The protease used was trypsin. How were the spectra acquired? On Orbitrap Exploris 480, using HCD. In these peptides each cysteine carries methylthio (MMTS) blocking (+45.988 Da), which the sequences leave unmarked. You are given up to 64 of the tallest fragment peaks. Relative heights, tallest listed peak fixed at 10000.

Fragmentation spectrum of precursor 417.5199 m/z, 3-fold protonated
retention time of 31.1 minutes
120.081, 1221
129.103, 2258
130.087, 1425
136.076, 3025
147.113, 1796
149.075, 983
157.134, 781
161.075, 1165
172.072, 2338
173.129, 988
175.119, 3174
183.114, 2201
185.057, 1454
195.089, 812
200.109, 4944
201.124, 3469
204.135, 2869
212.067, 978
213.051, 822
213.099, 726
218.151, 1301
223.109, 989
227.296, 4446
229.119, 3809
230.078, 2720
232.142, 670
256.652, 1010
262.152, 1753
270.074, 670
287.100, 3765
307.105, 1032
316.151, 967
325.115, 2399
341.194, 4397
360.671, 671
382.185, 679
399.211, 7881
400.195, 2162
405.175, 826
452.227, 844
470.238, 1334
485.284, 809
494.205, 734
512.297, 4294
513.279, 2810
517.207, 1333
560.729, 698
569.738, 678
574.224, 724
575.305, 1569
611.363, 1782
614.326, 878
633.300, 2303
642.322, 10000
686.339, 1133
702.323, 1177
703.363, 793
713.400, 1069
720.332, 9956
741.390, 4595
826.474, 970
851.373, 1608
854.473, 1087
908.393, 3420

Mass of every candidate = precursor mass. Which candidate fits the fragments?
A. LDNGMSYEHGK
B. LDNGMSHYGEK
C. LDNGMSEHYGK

Answer: A
b and y ions matched to peaks: 10 for A, 7 for B and 8 for C.

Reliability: 99%
Fragment matches: y6 = 720.332; y3 = 341.194; b2 = 229.119; internal DNG = 287.100; a2 = 201.124; y8 = 908.393; immonium Y = 136.076; y2 = 204.135; y5 = 633.300; y1-H2O = 129.103; y1 = 147.113; y7 = 851.373; y1-NH3 = 130.087; y4 = 470.238; internal SYEH = 517.207; y6-H2O = 702.323; y4-H2O = 452.227; y10-NH3²⁺ = 560.729; y6²⁺ = 360.671